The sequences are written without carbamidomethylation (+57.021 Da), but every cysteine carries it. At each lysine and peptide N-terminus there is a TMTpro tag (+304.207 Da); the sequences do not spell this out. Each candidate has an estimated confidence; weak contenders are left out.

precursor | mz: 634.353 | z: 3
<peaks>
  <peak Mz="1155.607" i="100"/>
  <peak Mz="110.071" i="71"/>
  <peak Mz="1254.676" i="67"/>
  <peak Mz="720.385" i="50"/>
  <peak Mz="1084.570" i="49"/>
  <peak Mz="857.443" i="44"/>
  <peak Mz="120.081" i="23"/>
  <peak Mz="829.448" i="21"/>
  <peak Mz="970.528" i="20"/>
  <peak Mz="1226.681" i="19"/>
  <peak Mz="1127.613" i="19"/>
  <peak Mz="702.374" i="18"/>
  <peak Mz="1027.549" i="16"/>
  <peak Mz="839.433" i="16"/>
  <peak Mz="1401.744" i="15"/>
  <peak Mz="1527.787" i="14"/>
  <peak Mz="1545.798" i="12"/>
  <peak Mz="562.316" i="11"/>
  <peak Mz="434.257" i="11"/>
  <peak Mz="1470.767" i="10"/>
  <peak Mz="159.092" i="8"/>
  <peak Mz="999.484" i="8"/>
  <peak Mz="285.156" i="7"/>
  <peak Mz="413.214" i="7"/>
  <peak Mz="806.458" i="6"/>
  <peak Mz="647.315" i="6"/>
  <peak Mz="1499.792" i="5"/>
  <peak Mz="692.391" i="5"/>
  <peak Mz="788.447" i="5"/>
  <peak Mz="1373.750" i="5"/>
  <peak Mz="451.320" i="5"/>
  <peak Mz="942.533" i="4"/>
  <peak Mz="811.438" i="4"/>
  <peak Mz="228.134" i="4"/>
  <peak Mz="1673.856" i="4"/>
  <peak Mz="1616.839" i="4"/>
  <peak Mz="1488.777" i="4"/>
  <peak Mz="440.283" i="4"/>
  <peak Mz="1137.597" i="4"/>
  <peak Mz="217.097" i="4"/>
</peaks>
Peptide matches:
  EATLSWLANCK (prob. 0.90)
Molecular formula: C72[13C]14H139N17[15N]4O24S
Explained intensity: 5%
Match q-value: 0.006
Protein: FRY microtubule binding protein (Fry, A0A096MKB4)
Protein's organism: Rattus norvegicus
Residues whose order the peaks leave open: A2-S5, W6-C10
Annotation: b1 (434.257); immonium W (159.092); b5 (806.458); b5-H2O (788.447); y1 (451.320)

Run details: Taxonomy: Rattus norvegicus. Digestion of the proteins employed trypsin. Measurements were performed with Q Exactive HF as the instrument.